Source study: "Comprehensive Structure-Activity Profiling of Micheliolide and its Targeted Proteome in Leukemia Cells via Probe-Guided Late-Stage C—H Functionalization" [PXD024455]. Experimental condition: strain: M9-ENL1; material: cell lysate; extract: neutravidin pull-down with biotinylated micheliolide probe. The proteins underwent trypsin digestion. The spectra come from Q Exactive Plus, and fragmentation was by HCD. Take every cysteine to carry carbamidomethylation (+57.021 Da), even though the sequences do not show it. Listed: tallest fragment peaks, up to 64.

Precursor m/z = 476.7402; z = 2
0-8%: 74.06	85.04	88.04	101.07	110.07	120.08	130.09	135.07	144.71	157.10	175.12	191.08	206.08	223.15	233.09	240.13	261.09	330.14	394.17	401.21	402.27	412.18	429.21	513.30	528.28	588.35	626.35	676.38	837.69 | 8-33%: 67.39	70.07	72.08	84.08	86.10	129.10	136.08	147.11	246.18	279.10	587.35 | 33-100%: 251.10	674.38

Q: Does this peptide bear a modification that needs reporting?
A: Negative.

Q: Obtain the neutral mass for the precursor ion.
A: It is 951.466 Da, since (m/z − 1.00728) × 2 gives that value.

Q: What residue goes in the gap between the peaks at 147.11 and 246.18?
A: The interval measures 99.07 and matches valine (V), residue mass 99.07.

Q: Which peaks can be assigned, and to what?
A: a2 251.10, y7 674.38, imm Y 136.08, imm V 72.08, y1-H2O 129.10, y1 147.11, y2 246.18, imm K-NH3 84.08, y6 587.35, b2 279.10, a1 88.04, y1-NH3 130.09, imm Q 101.07, y4 402.27, int(SGQG) 330.14, y5-NH3 513.30, int(GV) 157.10, b2-H2O 261.09

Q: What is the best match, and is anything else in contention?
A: DYSGQGVVK
Match probability: 0.99

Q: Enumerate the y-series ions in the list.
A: y1, y2, y4, y6 and y7.

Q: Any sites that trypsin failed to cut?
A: None were missed.